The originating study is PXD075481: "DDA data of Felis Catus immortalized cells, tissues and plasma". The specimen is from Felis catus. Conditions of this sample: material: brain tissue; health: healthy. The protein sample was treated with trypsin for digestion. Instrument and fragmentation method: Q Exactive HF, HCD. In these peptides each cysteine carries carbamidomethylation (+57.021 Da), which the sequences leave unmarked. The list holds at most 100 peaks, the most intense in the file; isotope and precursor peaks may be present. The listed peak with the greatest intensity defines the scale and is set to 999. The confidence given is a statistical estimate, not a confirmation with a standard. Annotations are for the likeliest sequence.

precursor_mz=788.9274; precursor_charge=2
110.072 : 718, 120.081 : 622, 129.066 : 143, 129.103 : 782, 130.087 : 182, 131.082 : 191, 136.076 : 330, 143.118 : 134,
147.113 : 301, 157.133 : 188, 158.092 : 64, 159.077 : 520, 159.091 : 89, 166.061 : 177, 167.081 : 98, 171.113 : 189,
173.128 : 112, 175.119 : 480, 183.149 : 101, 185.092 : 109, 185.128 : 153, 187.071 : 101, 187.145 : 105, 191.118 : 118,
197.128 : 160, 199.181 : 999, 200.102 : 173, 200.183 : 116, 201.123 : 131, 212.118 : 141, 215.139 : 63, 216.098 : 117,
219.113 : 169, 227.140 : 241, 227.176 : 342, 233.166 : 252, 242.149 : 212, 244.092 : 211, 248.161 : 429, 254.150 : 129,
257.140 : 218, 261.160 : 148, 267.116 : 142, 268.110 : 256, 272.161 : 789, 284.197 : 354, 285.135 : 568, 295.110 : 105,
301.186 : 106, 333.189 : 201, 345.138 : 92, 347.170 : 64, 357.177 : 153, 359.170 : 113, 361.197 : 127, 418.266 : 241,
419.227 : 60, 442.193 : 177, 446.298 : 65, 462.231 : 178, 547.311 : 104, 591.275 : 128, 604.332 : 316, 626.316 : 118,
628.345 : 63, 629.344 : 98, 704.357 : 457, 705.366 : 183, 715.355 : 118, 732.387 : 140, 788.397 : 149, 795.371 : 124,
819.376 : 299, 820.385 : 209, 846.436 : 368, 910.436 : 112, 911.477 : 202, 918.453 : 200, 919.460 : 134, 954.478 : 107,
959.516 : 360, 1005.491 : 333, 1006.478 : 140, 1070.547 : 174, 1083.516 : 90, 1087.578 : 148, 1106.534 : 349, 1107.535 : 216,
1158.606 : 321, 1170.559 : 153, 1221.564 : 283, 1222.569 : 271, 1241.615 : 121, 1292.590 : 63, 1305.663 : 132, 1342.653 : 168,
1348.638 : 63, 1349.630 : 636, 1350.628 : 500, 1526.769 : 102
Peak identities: imm. F (120.081), y1-H2O (129.103), y1-NH3 (130.087), a2 (131.082), y1 (147.113), b2 (159.077), GEG internal (244.092), y2 (248.161), b3-H2O (254.150), b3 (272.161), FAQ internal (347.170), GEGI internal (357.177), y4 (418.266), b4 (419.227), y5 (547.311), y6 (604.332), y7-NH3 (715.355), y7 (732.387), y8 (846.436), y9 (959.516), y10-NH3 (1070.547), y10 (1087.578), y11 (1158.606), y12 (1305.663)
Proposed sequence: SALFAQLNQGEGITK
Confidence: confident, 99%
PTMs: none
Chemical formula: C69H113N19O23
Calculated monoisotopic mass: 1575.8257 Da
Matched intensity: 31%
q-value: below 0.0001
Protein match: Adenylyl cyclase-associated protein (CAP2, A0ABI7YY55)
Protein positions: 377-391
Protein's organism: Felis catus
Neutral mass: 1575.840 Da
Order not fixed by the main ion series: S1-A2, G12-I13
Probable co-eluting peptide: ILGADTSVDLEETGR (2+), giving y1 (175.119), b2 (227.176), b3 (284.197), y3 (333.189), y4 (462.231), y5 (591.275), y6 (704.357), y8 (918.453), y9 (1005.491), y10 (1106.534), y11 (1221.564), y12 (1292.590)